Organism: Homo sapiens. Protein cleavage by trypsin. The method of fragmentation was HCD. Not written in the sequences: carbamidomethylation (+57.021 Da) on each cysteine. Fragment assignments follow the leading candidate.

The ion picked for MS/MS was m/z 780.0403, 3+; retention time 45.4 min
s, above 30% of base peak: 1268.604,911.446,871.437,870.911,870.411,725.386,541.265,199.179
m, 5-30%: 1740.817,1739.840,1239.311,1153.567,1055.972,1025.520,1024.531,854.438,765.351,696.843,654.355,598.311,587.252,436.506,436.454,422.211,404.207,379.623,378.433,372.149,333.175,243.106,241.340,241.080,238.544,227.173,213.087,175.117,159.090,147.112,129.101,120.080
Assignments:
147.112,y1
333.175,y3
404.207,y4
541.265,y5
654.355,y6
725.386,y7
854.438,y8
911.446,y9
1024.531,y10
1153.567,y11
1268.604,y12
1739.840,y16
870.411,y16++
1055.972,y20++
227.173,b2
598.311,b6
129.101,y1-H2O
199.179,a2
243.106,int. GGQ
372.149,int. GGQE
159.090,imm(W)
870.911,y16++ 13C
Call: LLGGQEPSTWDELGEALHAGEK via the M+1 peak
Chance of being right: 90%
Mods: none
Elemental formula: C102H157N27O36
Bonds covered: 13 of 21
Order not shown by the fragments: G3-E6, P7-W10, G20-E21